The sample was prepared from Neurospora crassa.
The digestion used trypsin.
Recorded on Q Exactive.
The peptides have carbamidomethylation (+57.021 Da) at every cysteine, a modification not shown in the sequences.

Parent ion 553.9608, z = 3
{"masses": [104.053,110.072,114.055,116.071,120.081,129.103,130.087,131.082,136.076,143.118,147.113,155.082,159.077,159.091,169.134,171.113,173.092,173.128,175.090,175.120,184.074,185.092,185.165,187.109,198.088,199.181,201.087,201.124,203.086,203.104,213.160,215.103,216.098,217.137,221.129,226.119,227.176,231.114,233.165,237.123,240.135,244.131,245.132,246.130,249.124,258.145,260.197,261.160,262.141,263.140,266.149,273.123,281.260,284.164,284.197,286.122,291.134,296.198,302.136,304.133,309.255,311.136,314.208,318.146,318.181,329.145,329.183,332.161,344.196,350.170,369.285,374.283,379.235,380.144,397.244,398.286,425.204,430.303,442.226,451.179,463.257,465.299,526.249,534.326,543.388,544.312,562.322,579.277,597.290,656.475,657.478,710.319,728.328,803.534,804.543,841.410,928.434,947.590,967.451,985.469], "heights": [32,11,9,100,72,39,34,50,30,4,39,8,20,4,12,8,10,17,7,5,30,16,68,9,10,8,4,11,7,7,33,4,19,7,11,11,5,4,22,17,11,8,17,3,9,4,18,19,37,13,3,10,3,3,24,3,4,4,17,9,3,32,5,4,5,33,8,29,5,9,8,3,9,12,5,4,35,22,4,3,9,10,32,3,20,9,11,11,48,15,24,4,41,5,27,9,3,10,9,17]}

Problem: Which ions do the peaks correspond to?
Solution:
immonium M	104.053
immonium F	120.081
y1-H2O	129.103
y1-NH3	130.087
immonium Y	136.076
y1	147.113
a2	185.165
b2	213.160
IGS-H2O internal	240.135
y2-H2O	244.131
IGS internal	258.145
y2	262.141
MAT-H2O internal	286.122
b3-H2O	296.198
MAT internal	304.133
b3	314.208
FIG internal	318.181
TTF-H2O internal	332.161
TTF internal	350.170
TYD internal	380.144
b4-H2O	397.244
y3	425.204
TTFI internal	463.257
y4	526.249
a5	534.326
b5-H2O	544.312
b5	562.322
y5-H2O	579.277
y5	597.290
y6-H2O	710.319
y6	728.328
y7	841.410
y8	928.434
y9-H2O	967.451
y9	985.469

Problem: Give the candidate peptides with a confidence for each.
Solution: LVTTFIGSLMATYDK
Chance of being right: 99%

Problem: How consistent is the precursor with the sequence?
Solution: The deviation from the calculated m/z of 553.9603 is +1.0 ppm.

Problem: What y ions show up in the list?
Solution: y1, y2, y3, y4, y5, y6, y7, y8 and y9.

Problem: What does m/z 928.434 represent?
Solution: Ion: y8. m/z: 928.434. Corresponds to the last 8 residues (SLMATYDK), charge 1+.